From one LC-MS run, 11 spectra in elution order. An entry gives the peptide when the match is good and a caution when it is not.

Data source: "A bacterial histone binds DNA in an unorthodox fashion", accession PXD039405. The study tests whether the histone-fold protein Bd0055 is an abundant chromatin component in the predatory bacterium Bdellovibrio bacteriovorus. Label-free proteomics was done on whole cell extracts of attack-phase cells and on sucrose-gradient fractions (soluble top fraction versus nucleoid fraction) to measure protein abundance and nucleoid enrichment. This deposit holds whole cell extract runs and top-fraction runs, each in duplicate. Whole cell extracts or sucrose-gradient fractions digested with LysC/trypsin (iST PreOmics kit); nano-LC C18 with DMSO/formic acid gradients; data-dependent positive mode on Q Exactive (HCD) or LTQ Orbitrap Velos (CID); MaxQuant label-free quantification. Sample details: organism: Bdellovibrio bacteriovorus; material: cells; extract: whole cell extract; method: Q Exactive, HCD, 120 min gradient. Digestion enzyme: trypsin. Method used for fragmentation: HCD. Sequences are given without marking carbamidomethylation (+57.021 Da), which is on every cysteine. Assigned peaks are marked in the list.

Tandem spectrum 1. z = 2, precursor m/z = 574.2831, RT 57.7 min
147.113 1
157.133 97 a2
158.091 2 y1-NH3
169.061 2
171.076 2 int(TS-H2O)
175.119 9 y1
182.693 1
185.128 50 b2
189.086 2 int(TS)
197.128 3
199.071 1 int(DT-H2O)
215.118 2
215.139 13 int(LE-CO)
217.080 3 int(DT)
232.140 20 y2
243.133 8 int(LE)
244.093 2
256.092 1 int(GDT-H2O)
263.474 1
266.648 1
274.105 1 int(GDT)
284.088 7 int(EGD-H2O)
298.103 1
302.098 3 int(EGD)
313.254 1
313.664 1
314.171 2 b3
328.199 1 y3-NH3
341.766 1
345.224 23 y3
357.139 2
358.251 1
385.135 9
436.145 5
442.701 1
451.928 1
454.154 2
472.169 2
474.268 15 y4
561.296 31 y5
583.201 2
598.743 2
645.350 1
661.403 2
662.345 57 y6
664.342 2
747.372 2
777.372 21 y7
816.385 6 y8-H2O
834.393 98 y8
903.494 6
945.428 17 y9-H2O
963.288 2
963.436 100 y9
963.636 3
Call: ALEGDTSEIGR (almost certain)
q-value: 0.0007
Residues whose order the peaks leave open: A1-L2

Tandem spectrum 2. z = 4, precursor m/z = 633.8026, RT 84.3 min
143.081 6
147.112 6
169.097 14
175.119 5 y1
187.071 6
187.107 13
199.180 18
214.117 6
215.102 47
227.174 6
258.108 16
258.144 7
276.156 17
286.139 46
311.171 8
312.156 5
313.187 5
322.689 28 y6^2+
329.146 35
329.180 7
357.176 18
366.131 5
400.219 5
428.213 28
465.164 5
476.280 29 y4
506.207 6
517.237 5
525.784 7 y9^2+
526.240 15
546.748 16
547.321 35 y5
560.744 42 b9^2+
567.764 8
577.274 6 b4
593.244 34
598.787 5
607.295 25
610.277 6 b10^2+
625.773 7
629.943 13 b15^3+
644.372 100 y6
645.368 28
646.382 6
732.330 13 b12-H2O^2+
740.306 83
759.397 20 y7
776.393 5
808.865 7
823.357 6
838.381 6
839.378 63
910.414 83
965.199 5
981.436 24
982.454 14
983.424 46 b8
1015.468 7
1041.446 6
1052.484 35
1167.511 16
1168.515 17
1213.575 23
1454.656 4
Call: YRQEFSGDHVFDYKDPASLTR via the M+1 peak (almost certain)
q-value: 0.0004
Residues whose order the peaks leave open: Y1-E4, F5-D8, F11-D12, Y13-K14, S18-T20

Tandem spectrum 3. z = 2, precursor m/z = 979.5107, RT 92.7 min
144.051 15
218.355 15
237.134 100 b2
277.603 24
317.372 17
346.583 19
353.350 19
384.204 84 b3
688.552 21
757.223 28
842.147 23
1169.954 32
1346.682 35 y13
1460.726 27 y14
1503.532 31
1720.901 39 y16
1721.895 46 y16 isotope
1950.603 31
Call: VHFLNSQLSTAGEGEVLR via the M+1 peak (about even)

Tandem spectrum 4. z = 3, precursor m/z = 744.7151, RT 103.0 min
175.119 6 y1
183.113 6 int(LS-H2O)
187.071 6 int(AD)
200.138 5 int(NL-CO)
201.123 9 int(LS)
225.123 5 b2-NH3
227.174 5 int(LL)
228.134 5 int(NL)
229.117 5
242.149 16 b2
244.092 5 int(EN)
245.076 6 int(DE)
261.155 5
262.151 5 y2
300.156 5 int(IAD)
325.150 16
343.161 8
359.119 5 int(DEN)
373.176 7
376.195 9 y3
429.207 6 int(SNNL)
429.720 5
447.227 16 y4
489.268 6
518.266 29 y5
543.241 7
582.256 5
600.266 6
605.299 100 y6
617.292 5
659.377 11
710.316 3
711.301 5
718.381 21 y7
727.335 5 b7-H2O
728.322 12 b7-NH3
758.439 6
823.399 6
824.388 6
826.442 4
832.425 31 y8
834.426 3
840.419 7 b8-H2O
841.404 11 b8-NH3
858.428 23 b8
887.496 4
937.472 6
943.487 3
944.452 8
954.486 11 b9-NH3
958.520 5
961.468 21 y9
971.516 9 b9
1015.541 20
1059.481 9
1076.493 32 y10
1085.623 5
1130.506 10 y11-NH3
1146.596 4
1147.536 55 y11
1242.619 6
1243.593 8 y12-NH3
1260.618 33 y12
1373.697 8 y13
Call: LQSTSNNLLIADENLSAANSR via the M+1 peak (almost certain)
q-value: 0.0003
Residues whose order the peaks leave open: L1-Q2, S3-L8

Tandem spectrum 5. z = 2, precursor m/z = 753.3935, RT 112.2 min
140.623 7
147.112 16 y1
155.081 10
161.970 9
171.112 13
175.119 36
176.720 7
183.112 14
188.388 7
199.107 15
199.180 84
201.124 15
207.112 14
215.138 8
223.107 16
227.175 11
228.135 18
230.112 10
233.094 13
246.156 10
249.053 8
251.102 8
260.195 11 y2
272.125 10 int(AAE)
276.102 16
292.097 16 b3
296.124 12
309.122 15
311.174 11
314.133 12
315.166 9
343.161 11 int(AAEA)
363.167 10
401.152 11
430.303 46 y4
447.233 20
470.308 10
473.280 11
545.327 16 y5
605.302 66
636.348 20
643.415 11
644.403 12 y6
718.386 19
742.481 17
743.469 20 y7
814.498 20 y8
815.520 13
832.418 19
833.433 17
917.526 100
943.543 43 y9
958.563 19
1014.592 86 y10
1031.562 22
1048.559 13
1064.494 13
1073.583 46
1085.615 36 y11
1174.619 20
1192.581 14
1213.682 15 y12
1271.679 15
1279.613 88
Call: SGM(ox)QAAEAVVDGLIK via the M+1 peak (highly likely)
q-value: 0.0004
Residues whose order the peaks leave open: S1-M3, G12-L13

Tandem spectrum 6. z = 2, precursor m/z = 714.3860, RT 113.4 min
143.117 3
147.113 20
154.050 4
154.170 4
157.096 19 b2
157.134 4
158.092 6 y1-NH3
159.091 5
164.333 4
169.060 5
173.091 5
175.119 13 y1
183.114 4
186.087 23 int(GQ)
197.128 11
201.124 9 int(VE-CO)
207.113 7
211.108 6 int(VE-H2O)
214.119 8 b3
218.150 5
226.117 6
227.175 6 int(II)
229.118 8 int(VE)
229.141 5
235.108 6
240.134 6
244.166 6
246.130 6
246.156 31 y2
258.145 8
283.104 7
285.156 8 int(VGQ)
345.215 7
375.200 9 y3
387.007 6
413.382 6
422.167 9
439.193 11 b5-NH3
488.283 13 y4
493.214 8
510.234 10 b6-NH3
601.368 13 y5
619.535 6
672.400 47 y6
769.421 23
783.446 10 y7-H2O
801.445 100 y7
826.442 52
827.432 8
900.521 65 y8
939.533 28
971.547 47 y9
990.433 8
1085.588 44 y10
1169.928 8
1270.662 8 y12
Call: GVGQNAVEAIIEAR via the M+1 peak (almost certain)
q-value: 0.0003
Residues whose order the peaks leave open: G1-V2

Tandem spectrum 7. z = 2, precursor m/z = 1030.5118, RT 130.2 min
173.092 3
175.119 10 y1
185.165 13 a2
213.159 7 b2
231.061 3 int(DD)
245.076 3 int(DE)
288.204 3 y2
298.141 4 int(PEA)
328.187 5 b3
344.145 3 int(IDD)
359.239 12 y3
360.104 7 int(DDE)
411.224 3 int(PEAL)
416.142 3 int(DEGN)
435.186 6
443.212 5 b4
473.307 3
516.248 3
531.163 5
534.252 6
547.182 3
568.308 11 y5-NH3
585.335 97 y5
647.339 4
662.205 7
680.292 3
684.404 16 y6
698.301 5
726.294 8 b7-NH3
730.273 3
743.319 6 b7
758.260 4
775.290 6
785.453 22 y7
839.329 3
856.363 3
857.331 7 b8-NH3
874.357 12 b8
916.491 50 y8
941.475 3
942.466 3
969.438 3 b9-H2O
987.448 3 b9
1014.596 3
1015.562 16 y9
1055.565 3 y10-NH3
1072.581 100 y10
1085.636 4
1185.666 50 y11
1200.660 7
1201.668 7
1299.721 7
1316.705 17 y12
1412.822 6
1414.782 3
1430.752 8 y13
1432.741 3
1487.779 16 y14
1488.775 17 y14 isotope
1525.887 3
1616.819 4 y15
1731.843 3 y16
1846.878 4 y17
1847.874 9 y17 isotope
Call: VIDDEGNMLGVMTVPEALR via the M+1 peak (almost certain)
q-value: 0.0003
Residues whose order the peaks leave open: V1-I2, P15-E16

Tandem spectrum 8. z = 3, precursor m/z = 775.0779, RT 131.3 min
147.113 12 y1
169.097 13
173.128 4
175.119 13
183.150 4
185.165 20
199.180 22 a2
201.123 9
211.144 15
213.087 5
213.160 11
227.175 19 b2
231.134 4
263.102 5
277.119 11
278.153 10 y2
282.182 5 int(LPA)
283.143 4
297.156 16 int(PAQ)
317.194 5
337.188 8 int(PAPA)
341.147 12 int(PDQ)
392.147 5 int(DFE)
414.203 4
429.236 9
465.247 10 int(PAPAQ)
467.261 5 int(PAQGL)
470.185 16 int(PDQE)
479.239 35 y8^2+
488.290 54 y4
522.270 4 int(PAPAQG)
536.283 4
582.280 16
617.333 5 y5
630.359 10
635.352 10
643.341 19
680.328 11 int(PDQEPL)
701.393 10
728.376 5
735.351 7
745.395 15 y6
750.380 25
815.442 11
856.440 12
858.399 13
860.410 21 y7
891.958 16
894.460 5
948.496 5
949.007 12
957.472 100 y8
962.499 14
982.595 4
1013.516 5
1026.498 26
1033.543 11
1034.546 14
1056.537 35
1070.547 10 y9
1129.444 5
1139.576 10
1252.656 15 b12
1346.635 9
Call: ILPAPAQGLDFELPDQEPLMK via the M+1 peak (highly likely)
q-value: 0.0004
Residues whose order the peaks leave open: P3-E12, P18-L19

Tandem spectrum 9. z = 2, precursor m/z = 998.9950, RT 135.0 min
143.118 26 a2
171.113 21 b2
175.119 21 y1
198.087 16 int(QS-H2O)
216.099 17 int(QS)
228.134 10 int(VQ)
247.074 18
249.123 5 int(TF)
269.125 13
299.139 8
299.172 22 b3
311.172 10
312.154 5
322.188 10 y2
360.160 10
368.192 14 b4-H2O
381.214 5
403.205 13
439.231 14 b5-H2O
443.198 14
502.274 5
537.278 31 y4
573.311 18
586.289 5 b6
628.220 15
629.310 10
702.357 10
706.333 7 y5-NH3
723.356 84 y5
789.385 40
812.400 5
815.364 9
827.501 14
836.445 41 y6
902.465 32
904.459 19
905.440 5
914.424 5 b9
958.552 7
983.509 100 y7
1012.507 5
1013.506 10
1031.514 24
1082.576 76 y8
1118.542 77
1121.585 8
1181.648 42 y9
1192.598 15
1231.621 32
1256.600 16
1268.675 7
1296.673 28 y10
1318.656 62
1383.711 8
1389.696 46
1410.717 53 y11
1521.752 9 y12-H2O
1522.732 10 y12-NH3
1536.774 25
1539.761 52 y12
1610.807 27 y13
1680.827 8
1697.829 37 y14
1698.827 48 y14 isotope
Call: AVQSAENDVVFIWNTFR via the M+1 peak (highly likely)
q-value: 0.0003
Residues whose order the peaks leave open: A1-V2, N14-T15

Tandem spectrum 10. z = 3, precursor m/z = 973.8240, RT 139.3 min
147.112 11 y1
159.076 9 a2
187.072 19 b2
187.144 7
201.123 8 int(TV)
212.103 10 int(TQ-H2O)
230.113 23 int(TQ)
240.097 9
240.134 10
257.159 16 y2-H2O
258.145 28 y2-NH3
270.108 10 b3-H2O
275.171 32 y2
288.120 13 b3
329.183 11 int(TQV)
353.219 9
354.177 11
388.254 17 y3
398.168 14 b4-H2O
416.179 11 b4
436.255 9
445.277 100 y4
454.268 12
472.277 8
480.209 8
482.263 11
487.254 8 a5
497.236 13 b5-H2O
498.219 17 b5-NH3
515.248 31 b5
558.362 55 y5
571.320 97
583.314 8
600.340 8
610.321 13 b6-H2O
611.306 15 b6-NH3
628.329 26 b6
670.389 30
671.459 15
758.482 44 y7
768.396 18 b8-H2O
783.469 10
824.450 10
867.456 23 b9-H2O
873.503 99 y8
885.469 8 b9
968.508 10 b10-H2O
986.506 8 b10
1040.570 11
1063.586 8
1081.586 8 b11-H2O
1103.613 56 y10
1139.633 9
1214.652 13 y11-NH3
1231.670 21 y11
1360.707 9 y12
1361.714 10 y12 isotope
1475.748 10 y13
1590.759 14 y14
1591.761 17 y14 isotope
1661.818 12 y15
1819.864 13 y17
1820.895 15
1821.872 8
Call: GETQVLGTVTLGTADDEQMVDSLLGLQK via the M+1 peak (almost certain)
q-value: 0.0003
Residues whose order the peaks leave open: G1-E2, G7-V9, G12-T13, M19-V20, S22-L23

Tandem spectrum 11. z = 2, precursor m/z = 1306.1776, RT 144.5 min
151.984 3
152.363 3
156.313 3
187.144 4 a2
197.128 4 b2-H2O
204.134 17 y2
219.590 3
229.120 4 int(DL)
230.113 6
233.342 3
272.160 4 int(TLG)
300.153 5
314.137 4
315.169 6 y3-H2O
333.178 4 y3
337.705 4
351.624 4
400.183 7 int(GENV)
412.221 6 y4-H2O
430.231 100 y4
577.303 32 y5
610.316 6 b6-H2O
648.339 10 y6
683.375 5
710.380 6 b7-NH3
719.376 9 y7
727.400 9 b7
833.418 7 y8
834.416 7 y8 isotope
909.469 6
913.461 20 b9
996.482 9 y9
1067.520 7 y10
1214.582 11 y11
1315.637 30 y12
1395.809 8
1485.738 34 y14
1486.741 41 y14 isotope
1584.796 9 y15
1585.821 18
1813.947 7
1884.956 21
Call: LTLGENVADLVGLTFAYNAAFPEGK via the M+1 peak (almost certain)
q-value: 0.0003
Residues whose order the peaks leave open: L1-V7, A8-D9, G12-L13, G24-K25